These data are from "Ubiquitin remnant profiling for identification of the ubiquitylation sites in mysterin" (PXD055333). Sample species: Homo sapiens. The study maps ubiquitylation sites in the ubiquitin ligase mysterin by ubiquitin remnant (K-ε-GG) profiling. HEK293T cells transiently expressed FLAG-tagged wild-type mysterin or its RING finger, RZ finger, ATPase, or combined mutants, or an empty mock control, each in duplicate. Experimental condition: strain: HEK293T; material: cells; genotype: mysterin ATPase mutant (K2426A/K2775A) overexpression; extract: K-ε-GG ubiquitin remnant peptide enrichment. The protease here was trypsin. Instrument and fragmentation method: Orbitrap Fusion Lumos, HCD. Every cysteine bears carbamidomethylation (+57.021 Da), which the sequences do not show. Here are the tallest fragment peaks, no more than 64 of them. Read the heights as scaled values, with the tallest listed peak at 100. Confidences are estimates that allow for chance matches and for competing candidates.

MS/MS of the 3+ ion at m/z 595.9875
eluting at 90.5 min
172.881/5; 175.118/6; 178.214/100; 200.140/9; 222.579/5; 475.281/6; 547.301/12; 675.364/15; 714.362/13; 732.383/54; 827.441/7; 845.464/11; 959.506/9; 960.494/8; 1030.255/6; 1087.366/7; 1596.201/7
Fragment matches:
175.118,y(1)
547.301,y(4)
675.364,y(5)
732.383,y(6)
845.464,y(7)
959.506,y(8)
714.362,b(5)
827.441,b(6)
Putative peptide: [Acetyl]-GCK[GG]VLLNIGQQMLR
Estimated probability: 0.99
Elemental formula: C75H132N24O22S2 | Mass error: +1.0 ppm | Share of listed intensity explained: 46% | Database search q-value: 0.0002 | Protein's organism: Homo sapiens | Neutral mass: 1784.941 Da | Residues the ladder does not order: G1-L5, Q11-L13